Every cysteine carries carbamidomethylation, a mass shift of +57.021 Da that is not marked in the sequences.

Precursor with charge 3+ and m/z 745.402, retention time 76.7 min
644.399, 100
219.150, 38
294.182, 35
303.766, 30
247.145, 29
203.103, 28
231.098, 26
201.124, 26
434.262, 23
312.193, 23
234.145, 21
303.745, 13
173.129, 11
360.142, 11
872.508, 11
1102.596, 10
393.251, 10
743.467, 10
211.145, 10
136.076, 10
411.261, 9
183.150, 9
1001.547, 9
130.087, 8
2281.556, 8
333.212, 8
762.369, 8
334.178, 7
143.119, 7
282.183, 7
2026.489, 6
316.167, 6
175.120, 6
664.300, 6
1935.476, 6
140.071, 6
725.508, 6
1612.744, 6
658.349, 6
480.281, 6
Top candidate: VFSLEADLSGITEEVPLTVSK - firm
Mods: none; Share of listed intensity explained: 78%; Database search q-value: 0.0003; Neutral mass: 2233.184 Da
Fragment matches:
644.399, 100 (y6)
219.150, 38 (a2)
294.182, 35 (internal PLT-H2O)
303.766, 30 (unknown)
247.145, 29 (b2)
203.103, 28 (internal TE-CO)
231.098, 26 (internal TE)
201.124, 26 (internal SL)
434.262, 23 (y4)
312.193, 23 (internal PLT)
234.145, 21 (y2)
303.745, 13 (unknown)
173.129, 11 (internal SL-CO)
360.142, 11 (internal TEE)
872.508, 11 (y8)
1102.596, 10 (y10)
393.251, 10 (unknown)
743.467, 10 (y7)
211.145, 10 (internal PL)
136.076, 10 (unknown)
411.261, 9 (internal VPLT)
183.150, 9 (internal PL-CO)
1001.547, 9 (y9)
130.087, 8 (y1-NH3)
2281.556, 8 (unknown)
333.212, 8 (y3)
762.369, 8 (b7)
334.178, 7 (b3)
143.119, 7 (unknown)
282.183, 7 (unknown)
2026.489, 6 (unknown)
316.167, 6 (b3-H2O)
175.120, 6 (unknown)
664.300, 6 (unknown)
1935.476, 6 (unknown)
140.071, 6 (unknown)
725.508, 6 (unknown)
1612.744, 6 (unknown)
658.349, 6 (unknown)
480.281, 6 (unknown)

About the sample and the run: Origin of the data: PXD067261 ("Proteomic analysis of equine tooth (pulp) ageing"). Sample origin: Equus caballus. The sample: material: dental pulp of cheek tooth; extract: guanidine hydrochloride extract. The proteins were cleaved with trypsin. Run on Q Exactive HF.